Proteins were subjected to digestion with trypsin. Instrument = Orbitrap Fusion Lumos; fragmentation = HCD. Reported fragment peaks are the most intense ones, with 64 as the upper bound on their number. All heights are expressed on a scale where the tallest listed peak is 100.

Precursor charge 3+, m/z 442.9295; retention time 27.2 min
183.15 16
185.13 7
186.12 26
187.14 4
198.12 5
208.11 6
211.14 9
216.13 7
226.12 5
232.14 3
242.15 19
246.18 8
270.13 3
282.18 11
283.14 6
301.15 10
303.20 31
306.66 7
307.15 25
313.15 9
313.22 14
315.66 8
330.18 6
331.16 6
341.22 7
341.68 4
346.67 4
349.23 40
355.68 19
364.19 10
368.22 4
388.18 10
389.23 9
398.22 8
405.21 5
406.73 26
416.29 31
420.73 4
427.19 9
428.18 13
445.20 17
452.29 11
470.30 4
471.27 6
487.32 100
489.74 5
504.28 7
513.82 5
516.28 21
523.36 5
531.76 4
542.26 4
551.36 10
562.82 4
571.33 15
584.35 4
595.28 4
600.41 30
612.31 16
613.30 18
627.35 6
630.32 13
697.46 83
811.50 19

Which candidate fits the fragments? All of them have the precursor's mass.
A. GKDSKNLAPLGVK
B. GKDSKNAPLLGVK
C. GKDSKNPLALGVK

Choose C, GKDSKNPLALGVK. The b and y ions that match come to 15 for A, 15 for B and 19 for C.

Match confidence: secure, 99%
Peak labels:
183.15,int PL-CO
185.13,int LA
186.12,b(2)+
198.12,int SK-H2O
211.14,int PL
216.13,int SK
242.15,int ALG
246.18,y(2)+
282.18,int PLA
283.14,b(3)-H2O+
301.15,b(3)+
303.20,y(3)+
306.66,b(6)-H2O++
307.15,b(6)-NH3++
313.15,int KDS-H2O
315.66,b(6)++
330.18,int SKN
331.16,int KDS
341.22,int ALGV
349.23,y(7)++
355.68,b(7)-NH3++
364.19,b(7)++
388.18,b(4)+
416.29,y(4)+
420.73,b(8)++
445.20,int DSKN
452.29,int PLALG
470.30,y(9)++
487.32,y(5)+
504.28,b(10)-NH3++
513.82,y(10)++
516.28,b(5)+
551.36,int PLALGV
562.82,y(11)-NH3++
571.33,y(11)++
600.41,y(6)+
612.31,b(6)-H2O+
613.30,b(6)-NH3+
630.32,b(6)+
697.46,y(7)+
811.50,y(8)+